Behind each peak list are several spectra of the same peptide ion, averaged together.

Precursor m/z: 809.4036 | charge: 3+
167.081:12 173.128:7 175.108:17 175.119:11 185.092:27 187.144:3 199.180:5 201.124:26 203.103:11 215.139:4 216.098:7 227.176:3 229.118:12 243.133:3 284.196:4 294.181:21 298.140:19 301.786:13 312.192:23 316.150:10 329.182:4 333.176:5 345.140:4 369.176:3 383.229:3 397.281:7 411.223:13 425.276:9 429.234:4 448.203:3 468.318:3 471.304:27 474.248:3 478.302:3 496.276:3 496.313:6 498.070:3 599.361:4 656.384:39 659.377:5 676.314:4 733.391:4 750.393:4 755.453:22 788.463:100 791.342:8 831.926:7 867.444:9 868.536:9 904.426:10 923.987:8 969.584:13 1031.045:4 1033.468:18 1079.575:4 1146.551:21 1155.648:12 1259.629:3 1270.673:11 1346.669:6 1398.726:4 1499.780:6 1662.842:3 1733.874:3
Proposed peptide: TT(ph)PSIIAYTQDGETLVGQPAKR (65%); else TTPS(ph)IIAYTQDGETLVGQPAKR (15%); else T(ph)TPSIIAYTQDGETLVGQPAKR (15%)
Source protein: Chaperone protein DnaK (dnaK, P0A6Y8)
Interpreted peaks (best match):
167.081 12 ?
173.128 7 ?
175.108 17 ?
175.119 11 y1
185.092 27 b2-H3PO4
187.144 3 ?
199.180 5 ?
201.124 26 ?
203.103 11 ?
215.139 4 ?
216.098 7 ?
227.176 3 ?
229.118 12 ?
243.133 3 ?
284.196 4 ?
294.181 21 ?
298.140 19 ?
301.786 13 ?
312.192 23 ?
316.150 10 ?
329.182 4 ?
333.176 5 ?
345.140 4 int. TQD
369.176 3 b4-H3PO4
383.229 3 ?
397.281 7 ?
411.223 13 ?
425.276 9 ?
429.234 4 ?
448.203 3 ?
468.318 3 ?
471.304 27 y4
474.248 3 ?
478.302 3 ?
496.276 3 ?
496.313 6 ?
498.070 3 ?
599.361 4 y5
656.384 39 y6
659.377 5 ?
676.314 4 ?
733.391 4 ?
750.393 4 y14++
755.453 22 y7
788.463 100 ?
791.342 8 ?
831.926 7 y15++
867.444 9 y16++
868.536 9 y8
904.426 10 ?
923.987 8 y17++
969.584 13 y9
1031.045 4 ?
1033.468 18 ?
1079.575 4 ?
1146.551 21 ?
1155.648 12 y11
1259.629 3 ?
1270.673 11 y12
1346.669 6 ?
1398.726 4 y13
1499.780 6 y14
1662.842 3 y15
1733.874 3 y16

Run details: The biological source of the sample is Escherichia coli. Fragmented by HCD.